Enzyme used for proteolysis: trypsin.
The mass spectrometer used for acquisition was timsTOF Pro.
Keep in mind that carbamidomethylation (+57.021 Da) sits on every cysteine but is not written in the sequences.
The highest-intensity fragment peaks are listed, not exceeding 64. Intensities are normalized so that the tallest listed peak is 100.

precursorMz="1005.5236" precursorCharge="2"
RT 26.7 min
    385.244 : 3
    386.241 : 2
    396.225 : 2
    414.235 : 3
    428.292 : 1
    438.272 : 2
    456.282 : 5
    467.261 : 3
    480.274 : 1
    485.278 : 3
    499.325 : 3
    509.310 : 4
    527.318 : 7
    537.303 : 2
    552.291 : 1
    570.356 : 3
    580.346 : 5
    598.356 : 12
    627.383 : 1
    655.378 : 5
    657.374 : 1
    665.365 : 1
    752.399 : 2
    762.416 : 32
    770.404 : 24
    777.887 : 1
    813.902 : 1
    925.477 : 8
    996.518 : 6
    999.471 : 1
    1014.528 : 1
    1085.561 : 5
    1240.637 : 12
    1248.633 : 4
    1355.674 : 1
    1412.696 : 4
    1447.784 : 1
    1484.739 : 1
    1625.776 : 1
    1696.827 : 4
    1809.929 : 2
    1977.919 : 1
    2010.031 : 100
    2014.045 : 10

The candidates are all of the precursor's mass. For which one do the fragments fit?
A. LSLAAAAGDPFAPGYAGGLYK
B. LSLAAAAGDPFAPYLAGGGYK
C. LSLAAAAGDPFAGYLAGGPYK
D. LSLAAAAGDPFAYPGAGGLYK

D; LSLAAAAGDPFAYPGAGGLYK. b and y ions with a match: 19 for A, 18 for B, 17 for C and 21 for D.

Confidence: 0.99
Annotation:
b4	385.244
b5-H2O	438.272
b5	456.282
a6	499.325
b6-H2O	509.310
b6	527.318
y5	537.303
b7-H2O	580.346
b7	598.356
a8	627.383
b8	655.378
y7	665.365
b9-H2O	752.399
y8	762.416
b9	770.404
y16++	777.887
y9	925.477
y10	996.518
b11	1014.528
b12	1085.561
y12	1240.637
b13	1248.633
y13	1355.674
y14	1412.696
y17	1625.776
y18	1696.827
y19	1809.929
precursor	2010.031